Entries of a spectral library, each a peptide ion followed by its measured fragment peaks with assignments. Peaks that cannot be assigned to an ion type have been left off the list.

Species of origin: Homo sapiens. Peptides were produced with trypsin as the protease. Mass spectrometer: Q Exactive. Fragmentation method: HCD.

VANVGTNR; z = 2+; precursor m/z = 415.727
72.081	999	V immonium
74.061	121	T immonium
87.056	198	N immonium
112.087	110	R-NH3 immonium
143.117	362	a(2)
158.092	81	y(1)-NH3
171.112	324	b(2)
175.118	166	y(1)
186.087	85	internal AN
285.155	286	b(3)
406.719	272	precursor-H2O²⁺
407.217	392	precursor-NH3²⁺
447.231	521	y(4)
546.298	119	y(5)
660.338	395	y(6)
731.376	200	y(7)
P(correct): 98%

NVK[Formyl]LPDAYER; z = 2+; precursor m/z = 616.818
86.097	125	L/I immonium
87.056	27	a(1)
88.040	124	D immonium
102.055	18	E immonium
112.087	14	R-NH3 immonium
136.075	32	Y immonium
175.119	66	y(1)
186.123	642	a(2)
213.086	19	internal PD
214.118	269	b(2)
242.185	62	internal K[Formyl]L-CO
256.164	54	internal VK[Formyl]
270.180	54	internal K[Formyl]L
352.195	21	b(3)-H2O
353.180	42	b(3)-NH3
369.250	16	internal VK[Formyl]L
370.207	434	b(3)
375.673	48	y(6)²⁺
467.225	13	y(3)
483.290	54	b(4)
538.260	152	y(4)
653.283	33	y(5)
733.311	19	y(6)-NH3
750.337	999	y(6)
863.421	393	y(7)
1019.512	606	y(8)
P(correct): 90%

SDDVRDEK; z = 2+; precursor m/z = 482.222
84.081	371	K-NH3 immonium
129.102	476	y(1)-H2O
130.085	122	y(1)-NH3
147.112	372	y(1)
175.071	244	a(2)
203.065	302	b(2)
258.143	649	y(2)-H2O
276.155	639	y(2)
318.090	181	b(3)
323.679	231	y(5)²⁺
381.192	316	y(6)²⁺
646.350	194	y(5)
688.286	999	b(6)
761.378	231	y(6)
817.323	272	b(7)
P(correct): 95%

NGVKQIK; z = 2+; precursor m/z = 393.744
72.081	443	V immonium
84.045	150	Q-NH3 immonium
84.081	847	K-NH3 immonium
86.097	373	L/I immonium
87.056	216	a(1)
101.071	83	Q immonium
129.102	999	y(1)-H2O
130.086	198	y(1)-NH3
144.076	62	a(2)
147.112	318	y(1)
172.071	232	b(2)
260.194	86	y(2)
271.139	155	b(3)
336.722	410	y(6)²⁺
370.242	56	y(3)-H2O
388.253	99	y(3)
516.346	226	y(4)
527.293	78	b(5)
615.417	80	y(5)
672.436	158	y(6)
P(correct): 99%

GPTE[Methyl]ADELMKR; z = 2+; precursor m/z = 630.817
127.086	531	a(2)
155.081	499	b(2)
175.118	462	y(1)
199.107	79	internal PT
228.134	140	a(3)
238.118	259	b(3)-H2O
256.128	386	b(3)
303.212	104	y(2)
371.192	114	a(4)
381.175	169	b(4)-H2O
399.186	115	b(4)
434.254	148	y(3)
452.213	84	b(5)-H2O
470.223	65	b(5)
494.250	122	y(8)-H2O²⁺
503.254	95	y(8)²⁺
544.772	364	y(9)-H2O²⁺
547.337	200	y(4)
553.779	198	y(9)²⁺
585.250	65	b(6)
602.303	239	y(10)²⁺
621.808	292	precursor-H2O²⁺
676.377	315	y(5)
791.404	614	y(6)
862.440	999	y(7)
1005.499	641	y(8)
1106.548	586	y(9)
P(correct): 90%